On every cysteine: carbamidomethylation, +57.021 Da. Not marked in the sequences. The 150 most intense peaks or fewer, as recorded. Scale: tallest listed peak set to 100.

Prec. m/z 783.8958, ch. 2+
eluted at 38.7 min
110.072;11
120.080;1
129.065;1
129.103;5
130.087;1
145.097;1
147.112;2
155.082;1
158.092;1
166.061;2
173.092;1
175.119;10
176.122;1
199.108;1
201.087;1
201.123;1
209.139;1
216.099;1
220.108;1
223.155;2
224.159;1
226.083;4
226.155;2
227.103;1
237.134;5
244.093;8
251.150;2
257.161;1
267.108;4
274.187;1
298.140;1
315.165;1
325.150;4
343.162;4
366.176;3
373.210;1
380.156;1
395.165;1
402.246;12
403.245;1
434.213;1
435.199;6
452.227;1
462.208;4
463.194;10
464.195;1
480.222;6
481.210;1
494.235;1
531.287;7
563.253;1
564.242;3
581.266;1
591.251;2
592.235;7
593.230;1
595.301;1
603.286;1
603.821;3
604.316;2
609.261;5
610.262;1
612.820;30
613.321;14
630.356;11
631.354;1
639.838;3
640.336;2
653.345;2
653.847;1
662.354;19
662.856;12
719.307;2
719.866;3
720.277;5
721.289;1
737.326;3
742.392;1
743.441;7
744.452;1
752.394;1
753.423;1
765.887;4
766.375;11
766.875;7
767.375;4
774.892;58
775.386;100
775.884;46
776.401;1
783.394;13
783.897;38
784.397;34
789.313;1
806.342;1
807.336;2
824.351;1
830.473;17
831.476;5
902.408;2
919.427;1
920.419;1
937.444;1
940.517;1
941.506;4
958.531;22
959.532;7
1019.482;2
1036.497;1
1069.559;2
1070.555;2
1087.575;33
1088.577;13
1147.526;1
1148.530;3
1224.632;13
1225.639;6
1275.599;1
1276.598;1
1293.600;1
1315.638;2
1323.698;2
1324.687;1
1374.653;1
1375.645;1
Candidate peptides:
1) QDVHEQSIVEGAVR 50%
2) QDVHEQSLVEGAVR 50%
The I/L forms fit the peaks equally well.
What each peak is (top candidate): 110.072 immonium H, 129.065 internal GA, 158.092 y1-NH3, 175.119 y1, 176.122 y1 isotope, 201.123 internal SI, 209.139 internal VH-CO, 216.099 a2, 226.083 b2-H2O, 237.134 internal VH, 244.093 b2, 257.161 y2-NH3, 267.108 internal HE, 274.187 y2, 315.165 a3, 325.150 b3-H2O, 343.162 b3, 366.176 internal VHE, 395.165 internal HEQ, 402.246 y4, 452.227 a4, 462.208 b4-H2O, 463.194 b4-NH3, 464.195 b4-NH3 isotope, 480.222 b4, 494.235 internal VHEQ, 531.287 y5, 581.266 a5, 591.251 b5-H2O, 592.235 b5-NH3, 603.821 y11-H2O 2+, 609.261 b5, 610.262 b5 isotope, 612.820 y11 2+, 613.321 y11 2+ isotope, 630.356 y6, 631.354 y6 isotope, 653.345 y12-H2O 2+, 653.847 y12-H2O 2+ isotope, 662.354 y12 2+, 662.856 y12 2+ isotope, 719.307 b6-H2O, 719.866 y13 2+, 737.326 b6, 743.441 y7, 774.892 parent-H2O 2+, 775.386 parent-NH3 2+, 775.884 parent-NH3 2+ isotope, 783.897 parent 2+, 784.397 parent 2+ isotope, 806.342 b7-H2O, 824.351 b7, 830.473 y8, 831.476 y8 isotope, 919.427 b8-H2O, 920.419 b8-NH3, 937.444 b8, 940.517 y9-H2O, 941.506 y9-NH3, 958.531 y9, 959.532 y9 isotope, 1019.482 b9-NH3, 1036.497 b9, 1069.559 y10-H2O, 1070.555 y10-H2O isotope, 1087.575 y10, 1088.577 y10 isotope, 1148.530 b10-NH3, 1224.632 y11, 1225.639 y11 isotope, 1275.599 b12-H2O, 1276.598 b12-H2O isotope, 1293.600 b12, 1323.698 y12, 1374.653 b13-H2O, 1375.645 b13-NH3

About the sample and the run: The sample under study is from Methylocystis hydrogenophila. The proteins were cleaved with trypsin. Note that the instrument was Q Exactive.